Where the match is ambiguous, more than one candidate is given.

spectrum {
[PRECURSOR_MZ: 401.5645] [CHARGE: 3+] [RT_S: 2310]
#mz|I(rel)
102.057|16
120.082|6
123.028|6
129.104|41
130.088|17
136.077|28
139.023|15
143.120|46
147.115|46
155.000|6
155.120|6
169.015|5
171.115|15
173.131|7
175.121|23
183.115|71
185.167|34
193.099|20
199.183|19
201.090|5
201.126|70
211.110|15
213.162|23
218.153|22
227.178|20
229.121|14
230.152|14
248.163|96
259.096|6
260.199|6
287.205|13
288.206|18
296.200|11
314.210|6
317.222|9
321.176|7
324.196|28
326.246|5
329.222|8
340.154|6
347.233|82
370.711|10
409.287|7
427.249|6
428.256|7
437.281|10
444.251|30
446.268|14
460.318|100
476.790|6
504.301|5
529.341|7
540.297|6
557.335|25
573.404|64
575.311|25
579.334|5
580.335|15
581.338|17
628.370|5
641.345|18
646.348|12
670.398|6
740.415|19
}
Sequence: KVTDLAEEVAK, 99%
Molecular formula: C52H91N13O19; Calculated mass: 1201.6554 Da; Precursor error: +13.5 ppm; Bonds covered: 8 of 10; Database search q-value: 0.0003; Residues whose order the peaks leave open: K1-T3
Ions assigned:
y1: 147.115
y2: 218.153
y3: 317.222
y4: 446.268
y5: 575.311
y6: 646.348
b3: 329.222
b4: 444.251
b5: 557.335
b6: 628.370
y1-H2O: 129.104
y1-NH3: 130.088
y2-NH3: 201.126
y4-H2O: 428.256
a5: 529.341
imm(E): 102.057

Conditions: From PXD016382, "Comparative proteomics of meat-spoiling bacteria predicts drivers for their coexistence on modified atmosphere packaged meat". Sample conditions: material: bacterial cells; medium: meat simulation medium; time: exponential growth phase. Digestion was done with trypsin. Spectra were acquired by HCD fragmentation; the instrument was Q Exactive HF-X.